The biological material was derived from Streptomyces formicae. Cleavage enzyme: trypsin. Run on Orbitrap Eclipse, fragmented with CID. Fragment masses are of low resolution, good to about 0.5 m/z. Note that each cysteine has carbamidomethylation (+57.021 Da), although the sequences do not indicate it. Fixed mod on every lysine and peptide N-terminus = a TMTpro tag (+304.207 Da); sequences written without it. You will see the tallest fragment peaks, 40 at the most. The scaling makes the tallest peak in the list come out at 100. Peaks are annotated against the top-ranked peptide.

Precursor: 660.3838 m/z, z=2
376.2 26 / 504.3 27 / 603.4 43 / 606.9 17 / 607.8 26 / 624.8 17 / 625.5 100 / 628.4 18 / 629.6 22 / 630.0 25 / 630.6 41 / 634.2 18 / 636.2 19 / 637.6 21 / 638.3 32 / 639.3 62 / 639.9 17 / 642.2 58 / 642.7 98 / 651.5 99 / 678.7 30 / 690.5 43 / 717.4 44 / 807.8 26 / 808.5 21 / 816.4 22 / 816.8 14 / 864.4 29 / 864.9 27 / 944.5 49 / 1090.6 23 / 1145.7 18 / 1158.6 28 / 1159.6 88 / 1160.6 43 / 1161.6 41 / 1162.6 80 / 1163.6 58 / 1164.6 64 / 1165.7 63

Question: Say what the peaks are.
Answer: 630.6 (y6), 717.4 (y7 +S), 816.4 (y8 +V), 944.5 (y9 +Q), 376.2 (b1 +A), 504.3 (b2 +Q), 603.4 (b3 +V), 690.5 (b4 +S), 1145.7 (b9), 651.5 (precursor-H2O^2)

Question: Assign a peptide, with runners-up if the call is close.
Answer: AQVSPATVSR
Chance of being right: 0.99

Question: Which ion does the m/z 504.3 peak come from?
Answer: Ion b2 is the peak at m/z 504.3: the first 2 residues (AQ), charge 1+.